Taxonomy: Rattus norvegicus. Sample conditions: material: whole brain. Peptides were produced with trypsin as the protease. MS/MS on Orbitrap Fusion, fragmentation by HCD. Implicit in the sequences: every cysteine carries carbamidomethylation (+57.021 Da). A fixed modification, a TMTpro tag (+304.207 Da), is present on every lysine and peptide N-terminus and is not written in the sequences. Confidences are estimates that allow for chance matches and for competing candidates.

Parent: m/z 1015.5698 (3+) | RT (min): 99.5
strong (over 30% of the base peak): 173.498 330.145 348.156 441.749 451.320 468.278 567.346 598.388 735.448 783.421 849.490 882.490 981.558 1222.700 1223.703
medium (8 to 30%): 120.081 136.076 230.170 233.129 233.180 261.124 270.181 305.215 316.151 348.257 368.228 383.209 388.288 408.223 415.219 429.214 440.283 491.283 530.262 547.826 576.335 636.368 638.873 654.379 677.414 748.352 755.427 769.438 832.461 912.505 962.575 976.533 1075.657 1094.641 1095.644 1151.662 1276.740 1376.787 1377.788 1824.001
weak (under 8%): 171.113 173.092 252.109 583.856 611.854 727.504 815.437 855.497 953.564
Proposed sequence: YVSEVVIGAPYSVTAELLNHFK
Estimated probability: 99%
Mods: only the fixed ones; Molecular formula: C130[13C]14H224N28[15N]4O39; Monoisotopic mass: 3043.6880 Da; Precursor error: -0.1 ppm; Backbone bonds with an ion: 16 of 21; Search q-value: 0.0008; Source protein: Ethanolamine-phosphate cytidylyltransferase (Pcyt2, O88637); Protein's organism: Rattus norvegicus; Order taken from the database: P10-V13, T14-E16
Explained peaks: immonium F at 120.081; immonium Y at 136.076; int(IG) at 171.113; int(TA) at 173.092; int(PY-CO) at 233.129; int(NH) at 252.109; int(PY) at 261.124; int(VIG) at 270.181; intact tag at 305.215; int(VSE) at 316.151; int(PYS-H2O) at 330.145; int(PYS) at 348.156; y3²⁺ at 368.228; int(VSEV) at 415.219; a1 at 440.283; y1 at 451.320; b1 at 468.278; b2 at 567.346; y2 at 598.388; b3-H2O at 636.368; b3 at 654.379; y3 at 735.448; a4 at 755.427; b4 at 783.421; y4-NH3 at 832.461; y4 at 849.490; b5 at 882.490; a6 at 953.564; y5 at 962.575; b6 at 981.558; y6 at 1075.657; b7 at 1094.641; b7 iso1 at 1095.644; b8 at 1151.662; b9 at 1222.700; b9 iso1 at 1223.703; y9 at 1376.787; y9 iso1 at 1377.788